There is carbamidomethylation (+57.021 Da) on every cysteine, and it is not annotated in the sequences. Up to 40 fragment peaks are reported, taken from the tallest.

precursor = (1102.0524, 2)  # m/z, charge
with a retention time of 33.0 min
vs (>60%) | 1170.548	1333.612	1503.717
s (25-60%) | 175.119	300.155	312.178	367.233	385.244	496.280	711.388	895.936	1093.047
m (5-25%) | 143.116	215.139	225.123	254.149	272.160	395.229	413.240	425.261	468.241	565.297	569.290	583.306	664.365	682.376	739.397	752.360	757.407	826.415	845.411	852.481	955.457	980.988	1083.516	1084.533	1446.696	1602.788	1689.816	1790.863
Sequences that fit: {"ELGITSVGIYSQEDSQALHR": "99%"}
Mass error: -0.6 ppm
Backbone bonds with an ion: 16 of 19
Protein match: pyruvate carboxylase (BN1205_032410, V4YQK1)
Residues: 231-250
Observed mass: 2202.090 Da
Ions assigned:
- 175.119: y1
- 312.178: y2
- 425.261: y3
- 711.388: y6
- 826.415: y7
- 955.457: y8
- 1083.516: y9
- 1170.548: y10
- 1333.612: y11
- 1446.696: y12
- 1503.717: y13
- 752.360: y13(2+)
- 1602.788: y14
- 1689.816: y15
- 845.411: y15(2+)
- 1790.863: y16
- 895.936: y16(2+)
- 980.988: y18(2+)
- 300.155: b3
- 413.240: b4
- 757.407: b8
- 225.123: b2-H2O
- 395.229: b4-H2O
- 496.280: b5-H2O
- 583.306: b6-H2O
- 682.376: b7-H2O
- 739.397: b8-H2O
- 852.481: b9-H2O
- 215.139: a2
- 272.160: a3
- 385.244: a4
- 1093.047: precursor-H2O(2+)

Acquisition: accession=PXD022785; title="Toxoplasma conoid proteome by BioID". Organism: Toxoplasma gondii RH. Conditions of this sample: strain: RH Δku80 TATi; material: tachyzoites; treatment: biotin; dose: 150 µM; time: 24 h; medium: ED1 medium in human foreskin fibroblasts; extract: streptavidin pulldown. Protease used: trypsin. MS used: Q Exactive.